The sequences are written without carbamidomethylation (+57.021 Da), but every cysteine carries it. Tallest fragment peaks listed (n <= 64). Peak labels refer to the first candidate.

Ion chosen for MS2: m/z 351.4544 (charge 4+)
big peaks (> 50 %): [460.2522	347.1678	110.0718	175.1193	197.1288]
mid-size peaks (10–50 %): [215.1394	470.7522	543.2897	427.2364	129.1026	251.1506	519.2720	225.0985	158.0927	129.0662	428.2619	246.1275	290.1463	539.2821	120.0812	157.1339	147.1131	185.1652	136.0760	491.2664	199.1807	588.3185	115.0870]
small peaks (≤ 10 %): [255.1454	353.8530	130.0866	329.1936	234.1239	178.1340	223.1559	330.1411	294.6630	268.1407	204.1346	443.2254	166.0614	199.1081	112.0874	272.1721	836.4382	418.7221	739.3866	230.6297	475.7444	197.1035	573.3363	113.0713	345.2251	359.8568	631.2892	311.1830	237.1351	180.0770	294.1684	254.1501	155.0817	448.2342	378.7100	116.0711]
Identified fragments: 175.1193 y1+ +R; 272.1721 y2+ +P; 543.2897 y5+ +PSS; 378.7100 y7++ +GR; 427.2364 y8++ +P; 470.7522 y9++ +S; 539.2821 y10++ +H; 359.8568 y10+++; 158.0927 y1-NH3+; 255.1454 y2-NH3+; 739.3866 y7-NH3+; 836.4382 y8-NH3+; 418.7221 y8-NH3++; 185.1652 a2+; 311.1830 internal PGR; 110.0718 imm. H; 112.0874 imm. R-NH3
Leading candidate: VLLHSPGRPSSPR
Certainty: secure, 99%
Theoretical neutral mass: 1401.7841 Da
Precursor error: +3.1 ppm
Matched intensity: 34%
Bonds covered: 7 of 12
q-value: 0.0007
Species: Mus musculus

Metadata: Taxon: Mus musculus. Sample details: strain: C57BL/6J; material: isolated lung alveolar type 2 cells; genotype: Sftpc I73T knock-in (I73T/CreERT). Protease used: trypsin. The instrument in this experiment was Q Exactive HF; ions were fragmented by HCD.